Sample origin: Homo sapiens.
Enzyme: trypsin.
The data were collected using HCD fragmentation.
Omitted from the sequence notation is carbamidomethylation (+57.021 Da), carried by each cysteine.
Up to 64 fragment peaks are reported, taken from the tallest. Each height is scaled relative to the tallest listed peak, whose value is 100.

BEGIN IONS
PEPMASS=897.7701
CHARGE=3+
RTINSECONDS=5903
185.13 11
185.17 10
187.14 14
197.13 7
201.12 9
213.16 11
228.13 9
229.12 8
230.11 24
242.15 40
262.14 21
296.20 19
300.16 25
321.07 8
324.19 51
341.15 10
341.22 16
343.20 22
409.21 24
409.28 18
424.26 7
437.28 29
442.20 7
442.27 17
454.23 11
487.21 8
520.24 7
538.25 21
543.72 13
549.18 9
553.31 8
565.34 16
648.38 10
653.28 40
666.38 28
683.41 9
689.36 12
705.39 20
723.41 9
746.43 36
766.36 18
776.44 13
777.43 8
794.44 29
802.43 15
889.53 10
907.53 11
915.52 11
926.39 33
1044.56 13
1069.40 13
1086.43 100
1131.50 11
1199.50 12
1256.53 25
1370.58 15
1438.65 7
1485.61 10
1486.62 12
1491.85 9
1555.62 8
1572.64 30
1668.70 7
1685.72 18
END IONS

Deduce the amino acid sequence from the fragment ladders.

Precursor m/z 897.7701 at 3+ works out to 2690.288 Da neutral mass.

y-ion series, C-terminus onward, starting at 19.018 (water plus a proton):
y2 262.14: +243.12 = tentatively D + K, or R + S, order unknown
y3 409.21: +147.07 = F
y4 538.25: +129.04 = E
y5 653.28: +115.03 = D
y6 766.36: +113.08 = L/I
y7 926.39: +160.03 = C(+57.02)
y8 1086.43: +160.04 = C(+57.02)
y9 1199.50: +113.07 = L/I
y10 1256.53: +57.03 = G
y11 1370.58: +114.05 = N
y12 1485.61: +115.03 = D
y13 1572.64: +87.03 = S
y14 1685.72: +113.08 = L/I
From the final y ion to the whole peptide (MH+): 1005.58 = an open gap

The b ions, taken from the N-terminus, build up from a proton (1.007):
b? 324.19: +323.18 = an open gap
b? 437.28: +113.09 = L/I
b? 565.34: +128.06 = Q
b? 666.38: +101.04 = T
b? 723.41: +57.03 = G
b? 794.44: +71.03 = A
b? 907.53: +113.09 = L/I

Joining the ladders at b 907.53 and y 1685.72: 99.05 = V

Combined: <gap 323.18>LQTGALVLSDNGLCCLDEF<gap 243.12>. These steps give only the mass of each gap. L stands for leucine or isoleucine, which have the same mass.

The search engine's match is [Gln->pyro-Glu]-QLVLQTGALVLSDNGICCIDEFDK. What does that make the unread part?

323.18: [Gln->pyro-Glu]-QLV, 323.185 by calculation
243.12: DK, 243.122 by calculation
Calculated mass 2690.293 Da; observed 2690.288 Da.

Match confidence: confident, 99%
Explained peaks: 185.13 is AL internal, 185.17 is LV-CO internal, 197.13 is a2, 201.12 is LS internal, 213.16 is LV internal, 229.12 is ID internal, 230.11 is QT internal, 242.15 is LQ internal, 262.14 is y2, 296.20 is a3, 321.07 is CC internal, 324.19 is b3, 341.22 is VLQ internal, 343.20 is LQT internal, 409.21 is y3, 409.28 is a4, 437.28 is b4, 442.27 is VLQT internal, 520.24 is y4-H2O, 538.25 is y4, 543.72 is y8^2+, 549.18 is CCID internal, 565.34 is b5, 648.38 is b6-H2O, 653.28 is y5, 666.38 is b6, 705.39 is b7-H2O, 723.41 is b7, 766.36 is y6, 776.44 is b8-H2O, 794.44 is b8, 889.53 is b9-H2O, 907.53 is b9, 926.39 is y7, 1069.40 is y8-NH3, 1086.43 is y8, 1199.50 is y9, 1256.53 is y10, 1370.58 is y11, 1485.61 is y12, 1486.62 is y12 iso1, 1555.62 is y13-NH3, 1572.64 is y13, 1668.70 is y14-NH3, 1685.72 is y14